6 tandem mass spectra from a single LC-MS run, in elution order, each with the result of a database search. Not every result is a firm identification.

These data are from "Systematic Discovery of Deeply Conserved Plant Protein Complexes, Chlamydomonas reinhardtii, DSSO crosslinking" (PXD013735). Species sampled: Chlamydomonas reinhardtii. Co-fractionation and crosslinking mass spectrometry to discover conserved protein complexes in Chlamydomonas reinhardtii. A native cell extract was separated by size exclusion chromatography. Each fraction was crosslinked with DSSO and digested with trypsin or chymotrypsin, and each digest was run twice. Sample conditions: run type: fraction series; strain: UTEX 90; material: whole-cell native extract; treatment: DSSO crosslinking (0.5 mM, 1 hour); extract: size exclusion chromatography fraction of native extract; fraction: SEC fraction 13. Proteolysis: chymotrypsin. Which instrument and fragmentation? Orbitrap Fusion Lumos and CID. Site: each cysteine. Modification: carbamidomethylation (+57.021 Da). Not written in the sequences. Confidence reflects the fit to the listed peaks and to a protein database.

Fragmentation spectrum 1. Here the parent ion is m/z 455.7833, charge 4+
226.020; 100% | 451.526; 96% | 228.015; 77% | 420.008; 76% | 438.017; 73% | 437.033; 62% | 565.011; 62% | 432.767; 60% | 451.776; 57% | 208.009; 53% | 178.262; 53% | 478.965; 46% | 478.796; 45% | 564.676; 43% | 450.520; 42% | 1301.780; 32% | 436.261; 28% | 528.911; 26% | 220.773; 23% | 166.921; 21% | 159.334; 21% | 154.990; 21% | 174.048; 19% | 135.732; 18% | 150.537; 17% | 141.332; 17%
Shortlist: unidentified

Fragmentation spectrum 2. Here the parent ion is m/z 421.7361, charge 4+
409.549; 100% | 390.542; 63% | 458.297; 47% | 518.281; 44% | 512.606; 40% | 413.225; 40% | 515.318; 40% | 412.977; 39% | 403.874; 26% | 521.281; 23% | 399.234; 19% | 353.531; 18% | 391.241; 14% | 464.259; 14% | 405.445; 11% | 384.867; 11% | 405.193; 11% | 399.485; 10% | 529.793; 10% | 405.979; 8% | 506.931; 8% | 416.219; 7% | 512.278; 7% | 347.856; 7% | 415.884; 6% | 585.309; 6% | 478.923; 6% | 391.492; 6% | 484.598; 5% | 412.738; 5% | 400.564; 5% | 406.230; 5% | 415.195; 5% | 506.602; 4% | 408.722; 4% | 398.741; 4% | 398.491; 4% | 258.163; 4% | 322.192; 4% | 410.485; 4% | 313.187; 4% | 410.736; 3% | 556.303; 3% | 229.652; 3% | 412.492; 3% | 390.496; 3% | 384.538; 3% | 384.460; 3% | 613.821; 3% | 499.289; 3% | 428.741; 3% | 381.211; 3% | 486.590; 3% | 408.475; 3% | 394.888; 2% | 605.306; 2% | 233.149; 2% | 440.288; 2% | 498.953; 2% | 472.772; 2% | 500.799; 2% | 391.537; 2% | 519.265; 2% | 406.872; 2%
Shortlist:
  SIRRAGSAGANQGPKTL | 0.90
Theoretical neutral mass: 1682.9176 Da
Explained intensity: 50%
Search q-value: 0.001
Ions assigned:
409.549; 100% (b(13)+++) | 390.542; 63% (b(12)+++) | 458.297; 47% (y(4)) | 518.281; 44% (b(16)+++) | 512.606; 40% (n/a) | 413.225; 40% (n/a) | 515.318; 40% (y(5)) | 412.977; 39% (n/a) | 403.874; 26% (n/a) | 521.281; 23% (b(11)++) | 399.234; 19% (n/a) | 353.531; 18% (n/a) | 391.241; 14% (n/a) | 464.259; 14% (b(10)++) | 405.445; 11% (n/a) | 384.867; 11% (n/a) | 405.193; 11% (n/a) | 399.485; 10% (n/a) | 529.793; 10% (n/a) | 405.979; 8% (n/a) | 506.931; 8% (n/a) | 416.219; 7% (n/a) | 512.278; 7% (b(11)-H2O++) | 347.856; 7% (b(11)+++) | 415.884; 6% (n/a) | 585.309; 6% (b(12)++) | 478.923; 6% (n/a) | 391.492; 6% (n/a) | 484.598; 5% (b(15)+++) | 412.738; 5% (n/a) | 400.564; 5% (n/a) | 406.230; 5% (n/a) | 415.195; 5% (n/a) | 506.602; 4% (n/a) | 408.722; 4% (n/a) | 398.741; 4% (n/a) | 398.491; 4% (n/a) | 258.163; 4% (y(5)++) | 322.192; 4% (y(6)++) | 410.485; 4% (n/a) | 313.187; 4% (y(6)-H2O++) | 410.736; 3% (n/a) | 556.303; 3% (n/a) | 229.652; 3% (y(4)++) | 412.492; 3% (n/a) | 390.496; 3% (n/a) | 384.538; 3% (n/a) | 384.460; 3% (n/a) | 613.821; 3% (b(13)++) | 499.289; 3% (n/a) | 428.741; 3% (b(9)++) | 381.211; 3% (n/a) | 486.590; 3% (n/a) | 408.475; 3% (n/a) | 394.888; 2% (n/a) | 605.306; 2% (b(13)-NH3++) | 233.149; 2% (y(2)) | 440.288; 2% (y(4)-H2O) | 498.953; 2% (n/a) | 472.772; 2% (n/a) | 500.799; 2% (n/a) | 391.537; 2% (n/a) | 519.265; 2% (n/a) | 406.872; 2% (n/a)

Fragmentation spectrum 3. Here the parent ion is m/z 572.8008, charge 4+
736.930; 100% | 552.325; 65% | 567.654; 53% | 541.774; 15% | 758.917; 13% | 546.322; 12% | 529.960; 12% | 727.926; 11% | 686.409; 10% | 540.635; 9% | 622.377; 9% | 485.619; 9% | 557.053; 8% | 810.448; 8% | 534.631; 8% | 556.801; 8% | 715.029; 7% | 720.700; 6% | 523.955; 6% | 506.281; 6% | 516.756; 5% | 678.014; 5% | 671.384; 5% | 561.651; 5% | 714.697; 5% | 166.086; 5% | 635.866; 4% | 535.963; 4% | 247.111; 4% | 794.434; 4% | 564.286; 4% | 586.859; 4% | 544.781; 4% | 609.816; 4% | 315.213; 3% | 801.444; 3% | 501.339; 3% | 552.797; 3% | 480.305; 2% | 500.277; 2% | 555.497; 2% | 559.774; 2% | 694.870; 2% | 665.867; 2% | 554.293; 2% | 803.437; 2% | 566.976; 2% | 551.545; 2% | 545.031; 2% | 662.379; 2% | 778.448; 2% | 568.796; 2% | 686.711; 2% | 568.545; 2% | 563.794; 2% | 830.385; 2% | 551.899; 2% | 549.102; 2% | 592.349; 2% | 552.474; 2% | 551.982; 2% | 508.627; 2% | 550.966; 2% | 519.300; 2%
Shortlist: none found

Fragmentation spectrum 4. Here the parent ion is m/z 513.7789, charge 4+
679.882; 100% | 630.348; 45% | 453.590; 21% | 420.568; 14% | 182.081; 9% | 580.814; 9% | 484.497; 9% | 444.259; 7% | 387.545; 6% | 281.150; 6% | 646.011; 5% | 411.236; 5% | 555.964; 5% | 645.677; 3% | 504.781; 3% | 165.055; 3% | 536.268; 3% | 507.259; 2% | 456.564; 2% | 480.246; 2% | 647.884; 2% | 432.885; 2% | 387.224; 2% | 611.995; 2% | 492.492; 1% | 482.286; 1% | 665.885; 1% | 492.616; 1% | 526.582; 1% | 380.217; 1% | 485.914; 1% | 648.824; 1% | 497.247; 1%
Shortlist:
  RRTPSGGSGSGAPGAAAKVPATV | 0.75
Ions assigned:
679.882; 100% (n/a) | 630.348; 45% (n/a) | 453.590; 21% (n/a) | 420.568; 14% (n/a) | 182.081; 9% (n/a) | 580.814; 9% (n/a) | 484.497; 9% (n/a) | 444.259; 7% (n/a) | 387.545; 6% (n/a) | 281.150; 6% (n/a) | 646.011; 5% (b(22)+++ iso1) | 411.236; 5% (n/a) | 555.964; 5% (b(19)+++) | 645.677; 3% (b(22)+++) | 504.781; 3% (n/a) | 165.055; 3% (n/a) | 536.268; 3% (b(12)++) | 507.259; 2% (n/a) | 456.564; 2% (b(16)+++) | 480.246; 2% (b(17)+++) | 647.884; 2% (n/a) | 432.885; 2% (b(15)+++) | 387.224; 2% (y(4)) | 611.995; 2% (b(21)+++) | 492.492; 1% (n/a) | 482.286; 1% (y(11)-H2O++) | 665.885; 1% (n/a) | 492.616; 1% (n/a) | 526.582; 1% (n/a) | 380.217; 1% (n/a) | 485.914; 1% (n/a) | 648.824; 1% (b(15)++) | 497.247; 1% (n/a)

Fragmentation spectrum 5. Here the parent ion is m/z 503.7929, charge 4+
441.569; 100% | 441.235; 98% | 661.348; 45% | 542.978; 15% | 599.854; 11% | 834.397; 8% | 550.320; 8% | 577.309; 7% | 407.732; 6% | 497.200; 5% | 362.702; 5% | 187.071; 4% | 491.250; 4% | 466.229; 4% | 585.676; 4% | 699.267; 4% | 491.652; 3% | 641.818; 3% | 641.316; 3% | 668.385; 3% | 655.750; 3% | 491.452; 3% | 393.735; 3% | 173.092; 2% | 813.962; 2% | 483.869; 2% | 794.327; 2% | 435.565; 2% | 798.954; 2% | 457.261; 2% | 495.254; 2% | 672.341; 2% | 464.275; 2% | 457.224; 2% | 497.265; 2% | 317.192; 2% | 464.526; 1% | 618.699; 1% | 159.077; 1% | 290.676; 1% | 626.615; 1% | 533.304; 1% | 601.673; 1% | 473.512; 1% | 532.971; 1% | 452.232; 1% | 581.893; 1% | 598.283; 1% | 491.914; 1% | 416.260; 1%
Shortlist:
  SAVKPPPHVSARGVAAAVAAR | 0.90
Theoretical neutral mass: 2011.1439 Da
Explained intensity: 17%
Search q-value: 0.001
Ions assigned:
441.569; 100% (n/a) | 441.235; 98% (n/a) | 661.348; 45% (n/a) | 542.978; 15% (y(17)+++) | 599.854; 11% (y(13)++) | 834.397; 8% (n/a) | 550.320; 8% (y(12)++) | 577.309; 7% (n/a) | 407.732; 6% (b(8)++) | 497.200; 5% (n/a) | 362.702; 5% (n/a) | 187.071; 4% (n/a) | 491.250; 4% (n/a) | 466.229; 4% (n/a) | 585.676; 4% (y(18)+++) | 699.267; 4% (n/a) | 491.652; 3% (n/a) | 641.818; 3% (n/a) | 641.316; 3% (n/a) | 668.385; 3% (y(14)++) | 655.750; 3% (n/a) | 491.452; 3% (n/a) | 393.735; 3% (n/a) | 173.092; 2% (n/a) | 813.962; 2% (y(17)++) | 483.869; 2% (n/a) | 794.327; 2% (n/a) | 435.565; 2% (n/a) | 798.954; 2% (b(17)++) | 457.261; 2% (b(9)++) | 495.254; 2% (n/a) | 672.341; 2% (n/a) | 464.275; 2% (y(19)++++) | 457.224; 2% (n/a) | 497.265; 2% (n/a) | 317.192; 2% (y(3)) | 464.526; 1% (y(19)++++ iso1) | 618.699; 1% (y(19)+++) | 159.077; 1% (b(2)) | 290.676; 1% (b(6)++) | 626.615; 1% (n/a) | 533.304; 1% (b(17)+++ iso1) | 601.673; 1% (n/a) | 473.512; 1% (n/a) | 532.971; 1% (b(17)+++) | 452.232; 1% (n/a) | 581.893; 1% (n/a) | 598.283; 1% (n/a) | 491.914; 1% (n/a) | 416.260; 1% (y(4))

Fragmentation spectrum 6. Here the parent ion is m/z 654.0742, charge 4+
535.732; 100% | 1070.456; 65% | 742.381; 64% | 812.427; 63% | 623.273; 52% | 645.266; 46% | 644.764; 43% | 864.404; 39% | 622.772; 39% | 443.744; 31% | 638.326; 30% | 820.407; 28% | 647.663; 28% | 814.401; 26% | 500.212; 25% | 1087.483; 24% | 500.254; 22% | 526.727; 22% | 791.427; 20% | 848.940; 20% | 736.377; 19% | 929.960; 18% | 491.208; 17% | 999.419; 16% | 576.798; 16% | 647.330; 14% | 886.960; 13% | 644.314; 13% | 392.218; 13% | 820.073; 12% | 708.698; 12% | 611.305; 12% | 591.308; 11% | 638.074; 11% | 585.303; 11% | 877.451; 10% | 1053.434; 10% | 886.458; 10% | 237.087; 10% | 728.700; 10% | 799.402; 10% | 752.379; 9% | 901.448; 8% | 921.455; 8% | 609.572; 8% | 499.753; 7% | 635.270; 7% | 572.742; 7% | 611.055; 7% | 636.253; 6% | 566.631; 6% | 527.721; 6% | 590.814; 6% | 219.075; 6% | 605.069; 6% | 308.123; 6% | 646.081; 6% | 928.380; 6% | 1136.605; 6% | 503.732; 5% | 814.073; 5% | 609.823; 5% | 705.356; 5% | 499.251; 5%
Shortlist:
  TADAAAACKRPAAEVEDAKTM[Oxidation]IAVH | 0.40
Ions assigned:
535.732; 100% (n/a) | 1070.456; 65% (n/a) | 742.381; 64% (n/a) | 812.427; 63% (n/a) | 623.273; 52% (n/a) | 645.266; 46% (n/a) | 644.764; 43% (n/a) | 864.404; 39% (b(17)++) | 622.772; 39% (n/a) | 443.744; 31% (y(8)++) | 638.326; 30% (parent-CH4SO++++ iso1) | 820.407; 28% (b(24)+++ iso1) | 647.663; 28% (n/a) | 814.401; 26% (y(23)+++) | 500.212; 25% (n/a) | 1087.483; 24% (n/a) | 500.254; 22% (n/a) | 526.727; 22% (n/a) | 791.427; 20% (n/a) | 848.940; 20% (n/a) | 736.377; 19% (n/a) | 929.960; 18% (n/a) | 491.208; 17% (n/a) | 999.419; 16% (n/a) | 576.798; 16% (n/a) | 647.330; 14% (n/a) | 886.960; 13% (n/a) | 644.314; 13% (n/a) | 392.218; 13% (n/a) | 820.073; 12% (b(24)+++) | 708.698; 12% (n/a) | 611.305; 12% (y(23)++++ iso1) | 591.308; 11% (n/a) | 638.074; 11% (parent-CH4SO++++) | 585.303; 11% (y(16)+++) | 877.451; 10% (y(16)++) | 1053.434; 10% (n/a) | 886.458; 10% (n/a) | 237.087; 10% (n/a) | 728.700; 10% (y(20)+++) | 799.402; 10% (y(15)++) | 752.379; 9% (y(21)+++) | 901.448; 8% (n/a) | 921.455; 8% (n/a) | 609.572; 8% (n/a) | 499.753; 7% (n/a) | 635.270; 7% (n/a) | 572.742; 7% (n/a) | 611.055; 7% (y(23)++++) | 636.253; 6% (n/a) | 566.631; 6% (n/a) | 527.721; 6% (n/a) | 590.814; 6% (n/a) | 219.075; 6% (n/a) | 605.069; 6% (n/a) | 308.123; 6% (n/a) | 646.081; 6% (n/a) | 928.380; 6% (n/a) | 1136.605; 6% (n/a) | 503.732; 5% (n/a) | 814.073; 5% (n/a) | 609.823; 5% (n/a) | 705.356; 5% (n/a) | 499.251; 5% (n/a)